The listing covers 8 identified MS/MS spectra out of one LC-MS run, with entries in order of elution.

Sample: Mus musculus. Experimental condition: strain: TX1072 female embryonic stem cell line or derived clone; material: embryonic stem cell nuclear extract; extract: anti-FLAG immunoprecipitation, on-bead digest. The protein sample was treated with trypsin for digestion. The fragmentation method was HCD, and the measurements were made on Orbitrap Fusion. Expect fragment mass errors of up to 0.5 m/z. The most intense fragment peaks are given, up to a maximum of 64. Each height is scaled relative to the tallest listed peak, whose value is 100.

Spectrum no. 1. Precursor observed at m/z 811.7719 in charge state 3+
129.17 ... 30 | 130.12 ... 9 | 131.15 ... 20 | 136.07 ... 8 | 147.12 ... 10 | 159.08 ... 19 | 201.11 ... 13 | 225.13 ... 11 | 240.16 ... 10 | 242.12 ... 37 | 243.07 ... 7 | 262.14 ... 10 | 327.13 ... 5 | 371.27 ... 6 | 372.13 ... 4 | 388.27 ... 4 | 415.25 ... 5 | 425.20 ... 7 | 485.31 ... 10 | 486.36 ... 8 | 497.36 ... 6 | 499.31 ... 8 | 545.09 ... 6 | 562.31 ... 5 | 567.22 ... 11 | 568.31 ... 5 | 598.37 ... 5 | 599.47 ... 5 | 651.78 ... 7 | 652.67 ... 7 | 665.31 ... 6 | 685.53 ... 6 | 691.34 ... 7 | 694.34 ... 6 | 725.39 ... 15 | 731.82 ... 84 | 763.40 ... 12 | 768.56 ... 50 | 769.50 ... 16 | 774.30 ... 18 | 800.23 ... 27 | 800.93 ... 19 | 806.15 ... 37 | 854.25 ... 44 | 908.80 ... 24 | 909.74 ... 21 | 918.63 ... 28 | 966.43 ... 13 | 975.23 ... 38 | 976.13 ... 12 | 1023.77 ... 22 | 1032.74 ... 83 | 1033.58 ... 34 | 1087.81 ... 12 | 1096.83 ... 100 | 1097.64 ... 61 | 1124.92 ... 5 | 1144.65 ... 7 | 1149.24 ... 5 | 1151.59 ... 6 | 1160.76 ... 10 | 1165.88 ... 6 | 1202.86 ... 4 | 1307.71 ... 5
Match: LQKDLEGLSQRLEEKVAAYDK
Confidence in the match: confident, 99%
Other contenders: none in contention
Precursor error: +1.1 ppm | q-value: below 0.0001
Interpreted peaks:
ion	m/z
y19^2	1096.83
y19^3	731.82
y18^2	1032.74
y15^2	854.25
y17^2	975.23
prec-H2O^3	806.15
b2	242.12
y1-H2O	129.17
y16^2	918.63
y18-H2O^2	1023.77
y20^3	774.30
y12^2	725.39
b20^3	763.40
y19-H2O^2	1087.81
b2-NH3	225.13
y5	567.22
y1	147.12
y20^2	1160.76
y2	262.14
b4	485.31
imm(Y)	136.07
y3	425.20
b12^2	691.34
y20-H2O^2	1151.59
b5	598.37
y5 13C	568.31

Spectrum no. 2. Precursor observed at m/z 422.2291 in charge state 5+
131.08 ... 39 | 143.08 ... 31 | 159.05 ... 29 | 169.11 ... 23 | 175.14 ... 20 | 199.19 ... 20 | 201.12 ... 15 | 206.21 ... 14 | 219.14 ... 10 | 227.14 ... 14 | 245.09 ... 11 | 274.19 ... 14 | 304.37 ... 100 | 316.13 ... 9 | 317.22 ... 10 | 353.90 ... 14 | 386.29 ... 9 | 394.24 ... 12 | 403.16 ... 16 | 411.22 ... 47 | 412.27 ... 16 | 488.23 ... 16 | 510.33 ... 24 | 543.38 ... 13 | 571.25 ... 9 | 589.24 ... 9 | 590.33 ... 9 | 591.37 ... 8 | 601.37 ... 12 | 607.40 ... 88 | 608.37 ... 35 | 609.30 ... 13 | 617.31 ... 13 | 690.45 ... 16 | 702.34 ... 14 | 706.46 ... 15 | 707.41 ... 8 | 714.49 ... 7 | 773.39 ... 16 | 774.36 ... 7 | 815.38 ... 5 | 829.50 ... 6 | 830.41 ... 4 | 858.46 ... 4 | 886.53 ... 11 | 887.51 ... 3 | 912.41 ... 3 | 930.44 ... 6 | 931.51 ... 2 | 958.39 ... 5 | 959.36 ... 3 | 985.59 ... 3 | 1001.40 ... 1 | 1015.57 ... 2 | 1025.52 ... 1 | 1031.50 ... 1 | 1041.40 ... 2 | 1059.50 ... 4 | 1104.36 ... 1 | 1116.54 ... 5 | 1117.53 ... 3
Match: SAEDLLERSDTLAVPVHVR
Confidence in the match: confident, 99%
Other contenders: none in contention
Precursor error: +1.0 ppm | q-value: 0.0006
Interpreted peaks:
ion	m/z
y5^2	304.37
y5	607.40
y3	411.22
a2	131.08
y5 13C	608.37
b2	159.05
y4	510.33
y1	175.14
y3 13C	412.27
b4	403.16
y6	706.46
y6^2	353.90
y2	274.19
y3^2	206.21
y3-NH3	394.24
a8	886.53
y5-NH3	590.33
y6 13C	707.41
b10	1116.54
b10 13C	1117.53

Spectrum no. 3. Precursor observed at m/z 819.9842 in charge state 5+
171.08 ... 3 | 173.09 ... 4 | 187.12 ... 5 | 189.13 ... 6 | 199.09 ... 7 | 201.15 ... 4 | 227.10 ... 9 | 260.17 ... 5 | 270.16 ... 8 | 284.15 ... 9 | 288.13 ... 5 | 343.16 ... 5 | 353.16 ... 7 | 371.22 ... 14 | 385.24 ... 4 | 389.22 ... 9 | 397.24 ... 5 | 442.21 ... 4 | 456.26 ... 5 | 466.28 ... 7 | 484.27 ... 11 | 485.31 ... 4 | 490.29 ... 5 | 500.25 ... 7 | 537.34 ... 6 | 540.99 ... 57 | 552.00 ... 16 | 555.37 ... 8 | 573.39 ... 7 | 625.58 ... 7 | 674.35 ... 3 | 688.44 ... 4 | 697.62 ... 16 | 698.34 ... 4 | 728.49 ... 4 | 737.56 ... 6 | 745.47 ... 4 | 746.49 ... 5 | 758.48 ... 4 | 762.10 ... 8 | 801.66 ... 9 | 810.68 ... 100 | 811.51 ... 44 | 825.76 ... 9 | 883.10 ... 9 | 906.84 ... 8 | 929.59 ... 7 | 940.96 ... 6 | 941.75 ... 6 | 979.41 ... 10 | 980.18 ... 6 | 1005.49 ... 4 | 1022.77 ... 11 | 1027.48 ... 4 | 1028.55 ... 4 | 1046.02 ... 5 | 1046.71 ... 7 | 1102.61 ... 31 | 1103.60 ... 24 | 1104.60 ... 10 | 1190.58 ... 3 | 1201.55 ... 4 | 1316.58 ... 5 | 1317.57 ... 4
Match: STVTLAGDSEAEDCAGDWRADVGAVPEGSFPSTYKEHLK
Confidence in the match: confident, 98%
Other contenders: none in contention
Precursor error: +1.0 ppm | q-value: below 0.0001
Interpreted peaks:
ion	m/z
y14^2	810.68
y9	1102.61
y9 13C	1103.60
y12^2	697.62
y9^2	552.00
b4-H2O	371.22
b5-H2O	484.27
y27^3	979.41
b4	389.22
y24^3	883.10
y22^3	825.76
y25^3	906.84
y13^2	762.10
b3-H2O	270.16
b6-H2O	555.37
y3^2	199.09
b6	573.39
y10^2	625.58
b2	189.13
y3	397.24
b3	288.13
b8	745.47
b5-H2O 13C	485.31
y8	1005.49
b2-H2O	171.08

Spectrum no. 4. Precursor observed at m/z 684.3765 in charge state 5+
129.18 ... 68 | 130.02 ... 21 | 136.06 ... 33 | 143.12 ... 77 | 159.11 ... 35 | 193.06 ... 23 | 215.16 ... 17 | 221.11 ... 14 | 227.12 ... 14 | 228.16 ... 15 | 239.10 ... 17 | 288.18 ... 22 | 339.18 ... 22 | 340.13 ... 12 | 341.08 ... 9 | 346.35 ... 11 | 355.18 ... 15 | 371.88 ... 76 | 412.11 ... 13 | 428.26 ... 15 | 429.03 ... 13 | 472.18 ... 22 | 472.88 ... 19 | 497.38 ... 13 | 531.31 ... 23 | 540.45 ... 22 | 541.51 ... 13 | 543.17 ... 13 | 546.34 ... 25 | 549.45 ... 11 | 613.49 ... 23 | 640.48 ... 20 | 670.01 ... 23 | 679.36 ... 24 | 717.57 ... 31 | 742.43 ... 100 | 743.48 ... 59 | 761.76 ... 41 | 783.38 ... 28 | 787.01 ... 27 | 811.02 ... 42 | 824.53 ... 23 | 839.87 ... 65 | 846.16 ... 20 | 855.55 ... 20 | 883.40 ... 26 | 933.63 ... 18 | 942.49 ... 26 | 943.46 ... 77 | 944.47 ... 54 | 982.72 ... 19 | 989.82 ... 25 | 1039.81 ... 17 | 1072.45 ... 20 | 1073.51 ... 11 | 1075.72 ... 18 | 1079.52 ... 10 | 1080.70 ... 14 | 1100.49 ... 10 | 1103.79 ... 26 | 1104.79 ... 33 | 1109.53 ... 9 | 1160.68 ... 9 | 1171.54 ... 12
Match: KQPSLHYTAAQLLEKGVLVEIEDLPVSHFR
Confidence in the match: probable, 90%
Other contenders: none in contention
Precursor error: +0.1 ppm | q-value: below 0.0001
Interpreted peaks:
ion	m/z
y6	742.43
y6^2	371.88
b2^2	129.18
y6 13C	743.48
imm(Y)	136.06
b20^2	1103.79
b16^2	883.40
b18^2	989.82
y4	546.34
b12^2	670.01
b11^2 or y16^3	613.49
b2-H2O	239.10
b4^2	221.11
b10^2	549.45
b6^2	346.35
b10-H2O	1079.52

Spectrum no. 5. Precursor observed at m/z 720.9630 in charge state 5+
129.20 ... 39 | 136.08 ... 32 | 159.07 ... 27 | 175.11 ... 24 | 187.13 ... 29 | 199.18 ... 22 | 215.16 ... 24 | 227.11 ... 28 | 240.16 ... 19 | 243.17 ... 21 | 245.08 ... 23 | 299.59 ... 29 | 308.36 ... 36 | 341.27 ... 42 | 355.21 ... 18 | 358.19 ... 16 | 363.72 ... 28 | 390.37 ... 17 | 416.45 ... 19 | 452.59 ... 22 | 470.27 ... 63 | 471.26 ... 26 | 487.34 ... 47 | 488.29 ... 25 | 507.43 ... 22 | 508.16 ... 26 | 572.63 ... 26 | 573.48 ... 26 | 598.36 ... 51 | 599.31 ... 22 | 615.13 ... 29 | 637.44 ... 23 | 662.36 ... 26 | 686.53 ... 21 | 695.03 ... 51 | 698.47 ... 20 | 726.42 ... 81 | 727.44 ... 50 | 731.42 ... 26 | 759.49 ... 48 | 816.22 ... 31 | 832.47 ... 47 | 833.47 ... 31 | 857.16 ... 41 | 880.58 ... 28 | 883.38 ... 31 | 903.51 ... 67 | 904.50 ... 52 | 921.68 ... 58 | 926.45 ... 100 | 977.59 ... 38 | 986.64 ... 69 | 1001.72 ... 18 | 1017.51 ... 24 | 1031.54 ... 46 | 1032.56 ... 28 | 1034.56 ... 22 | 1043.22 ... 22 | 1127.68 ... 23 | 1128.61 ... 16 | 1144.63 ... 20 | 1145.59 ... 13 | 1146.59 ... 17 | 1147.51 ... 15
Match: RALEQQVEEMRTQLEELEDELQATEDAKLR
Confidence in the match: confident, 99%
Other contenders: none in contention
Precursor error: +1.4 ppm | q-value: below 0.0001
Interpreted peaks:
ion	m/z
y23^3	926.45
b6	726.42
y8	903.51
b4	470.27
b15^2	921.68
b5	598.36
y12^2	695.03
y13^2	759.49
y7	832.47
y4	487.34
y9	1031.54
b3	341.27
b14^2	857.16
a1	129.20
y7 13C	833.47
y14^2	816.22
y22^3	883.38
b5^2	299.59
y15^2	880.58
b6^2	363.72
y9 13C	1032.56
b4 13C	471.26
y6	731.42
y1	175.11
y11^2	637.44
b5 13C	599.31
y10	1144.63
y3	416.45
y17^2	1001.72
y10 13C	1145.59

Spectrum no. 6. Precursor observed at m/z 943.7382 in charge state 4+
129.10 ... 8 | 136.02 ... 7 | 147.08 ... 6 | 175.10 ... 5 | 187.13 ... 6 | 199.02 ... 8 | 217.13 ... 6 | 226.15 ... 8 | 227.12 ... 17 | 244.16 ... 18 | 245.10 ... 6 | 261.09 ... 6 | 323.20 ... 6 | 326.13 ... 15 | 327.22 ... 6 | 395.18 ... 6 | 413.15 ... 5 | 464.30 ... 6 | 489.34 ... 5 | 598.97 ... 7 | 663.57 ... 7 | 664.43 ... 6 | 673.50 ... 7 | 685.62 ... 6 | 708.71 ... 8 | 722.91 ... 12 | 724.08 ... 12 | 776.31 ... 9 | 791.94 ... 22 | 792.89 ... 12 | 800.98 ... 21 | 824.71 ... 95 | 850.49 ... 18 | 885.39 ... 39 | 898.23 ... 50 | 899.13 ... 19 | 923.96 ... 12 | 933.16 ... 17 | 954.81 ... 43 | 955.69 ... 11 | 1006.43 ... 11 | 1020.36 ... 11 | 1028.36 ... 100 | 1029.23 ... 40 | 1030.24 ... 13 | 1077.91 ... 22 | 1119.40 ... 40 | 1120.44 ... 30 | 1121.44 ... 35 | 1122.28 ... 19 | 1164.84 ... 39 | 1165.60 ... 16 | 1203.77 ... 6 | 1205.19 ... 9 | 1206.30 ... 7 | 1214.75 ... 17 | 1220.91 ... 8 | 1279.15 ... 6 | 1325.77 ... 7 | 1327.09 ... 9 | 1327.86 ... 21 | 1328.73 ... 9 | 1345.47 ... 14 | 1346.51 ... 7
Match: FLLDRRNSPMAQTPPCHLPNIPGVTSPGALIEDSK
Confidence in the match: probable, 90%
Other contenders: none in contention
Precursor error: +0.0 ppm | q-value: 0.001
Interpreted peaks:
ion	m/z
y24^3	824.71
y22^2	1121.44
y1-H2O	129.10
b2	261.09
y1	147.08
b5^2	323.20
y2-NH3	217.13
b4	489.34
y3^2	175.10

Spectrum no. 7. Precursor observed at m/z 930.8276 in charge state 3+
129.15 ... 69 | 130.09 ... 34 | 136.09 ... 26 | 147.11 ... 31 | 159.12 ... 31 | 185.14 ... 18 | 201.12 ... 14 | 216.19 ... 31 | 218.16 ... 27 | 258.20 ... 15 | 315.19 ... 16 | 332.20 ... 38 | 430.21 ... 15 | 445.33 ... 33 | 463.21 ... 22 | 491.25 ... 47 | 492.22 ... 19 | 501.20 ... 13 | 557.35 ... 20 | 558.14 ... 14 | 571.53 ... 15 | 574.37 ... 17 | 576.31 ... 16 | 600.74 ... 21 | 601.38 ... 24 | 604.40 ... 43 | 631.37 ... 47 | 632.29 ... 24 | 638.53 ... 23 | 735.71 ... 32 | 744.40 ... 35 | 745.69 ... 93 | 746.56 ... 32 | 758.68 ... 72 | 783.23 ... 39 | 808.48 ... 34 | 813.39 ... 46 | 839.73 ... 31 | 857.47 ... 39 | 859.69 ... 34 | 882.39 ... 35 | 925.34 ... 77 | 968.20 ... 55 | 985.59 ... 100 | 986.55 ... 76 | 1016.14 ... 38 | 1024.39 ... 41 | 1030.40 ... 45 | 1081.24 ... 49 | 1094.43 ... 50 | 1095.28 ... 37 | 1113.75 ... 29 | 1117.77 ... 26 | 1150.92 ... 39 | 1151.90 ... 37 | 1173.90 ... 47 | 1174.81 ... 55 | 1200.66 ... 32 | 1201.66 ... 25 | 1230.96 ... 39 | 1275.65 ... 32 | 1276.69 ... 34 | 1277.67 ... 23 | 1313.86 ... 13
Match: [-17.0265]-QIEHLKDLISDWESKGALLGEINAK
Confidence in the match: confident, 99%
Other contenders: none in contention
Precursor error: +0.4 ppm | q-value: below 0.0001
Interpreted peaks:
ion	m/z
y10	985.59
y10 13C	986.55
y14^2	758.68
y1-H2O	129.15
y20^2	1094.43
b4	491.25
y6	631.37
b21^2	1173.90
y22^3	813.39
y19^2	1030.40
b5	604.40
b18^2	1024.39
y8	857.47
y21^2	1150.92
y3	332.20
b24^3	882.39
y7	744.40
y16^2	859.69
y4	445.33
b11	1275.65
y12	1200.66
imm(W)	159.12
b14^2	839.73
y1	147.11
y11	1113.75
y2	218.16
y12 13C	1201.66
y6 13C	632.29
b11^2	638.53
a4	463.21
y12^2	600.74
y5-NH3 or y11^2	557.35
b4 13C	492.22
y5	574.37
y3-NH3	315.19
a5	576.31
y2-NH3	201.12
b24-H2O^2	1313.86

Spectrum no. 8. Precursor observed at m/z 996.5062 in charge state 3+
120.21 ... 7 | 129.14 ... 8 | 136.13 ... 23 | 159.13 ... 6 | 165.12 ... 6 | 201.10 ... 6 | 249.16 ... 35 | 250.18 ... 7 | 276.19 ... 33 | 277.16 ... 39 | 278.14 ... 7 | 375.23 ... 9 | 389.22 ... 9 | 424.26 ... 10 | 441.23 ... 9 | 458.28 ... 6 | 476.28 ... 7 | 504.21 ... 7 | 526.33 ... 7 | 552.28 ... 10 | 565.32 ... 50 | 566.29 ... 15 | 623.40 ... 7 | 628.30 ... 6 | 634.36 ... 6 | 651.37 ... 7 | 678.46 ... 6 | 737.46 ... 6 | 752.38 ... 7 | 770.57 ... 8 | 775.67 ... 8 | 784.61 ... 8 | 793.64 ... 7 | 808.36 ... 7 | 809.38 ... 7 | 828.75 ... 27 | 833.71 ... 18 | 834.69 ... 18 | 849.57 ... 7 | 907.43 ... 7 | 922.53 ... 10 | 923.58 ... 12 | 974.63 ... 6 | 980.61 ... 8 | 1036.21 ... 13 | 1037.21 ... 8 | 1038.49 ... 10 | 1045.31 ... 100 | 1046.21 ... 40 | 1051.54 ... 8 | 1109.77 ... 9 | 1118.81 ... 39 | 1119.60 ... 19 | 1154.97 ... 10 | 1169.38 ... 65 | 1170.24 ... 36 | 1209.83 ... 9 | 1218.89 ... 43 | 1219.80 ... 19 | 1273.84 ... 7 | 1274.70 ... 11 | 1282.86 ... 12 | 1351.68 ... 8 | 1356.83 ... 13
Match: YLFQVTFPFTASPHALEMTQIPSSFK
Confidence in the match: confident, 99%
Other contenders: none in contention
Precursor error: +1.0 ppm | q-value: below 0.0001
Interpreted peaks:
ion	m/z
y19^2	1045.31
y21^2	1169.38
y5	565.32
y22^2	1218.89
y20^2	1118.81
b2	277.16
a2	249.16
y2-H2O	276.19
imm(Y)	136.13
y5 13C	566.29
y19-H2O^2	1036.21
y23^2	1282.86
b4	552.28
b3	424.26
y9	1038.49
y20-H2O^2	1109.77
y22-H2O^2	1209.83
y1-H2O	129.14
y14-H2O^2	784.61
y12	1351.68
y23-H2O^2	1273.84
b5	651.37
b6	752.38
y8	907.43
imm(F)	120.21
y14^2	793.64
b5-NH3	634.36
y6	678.46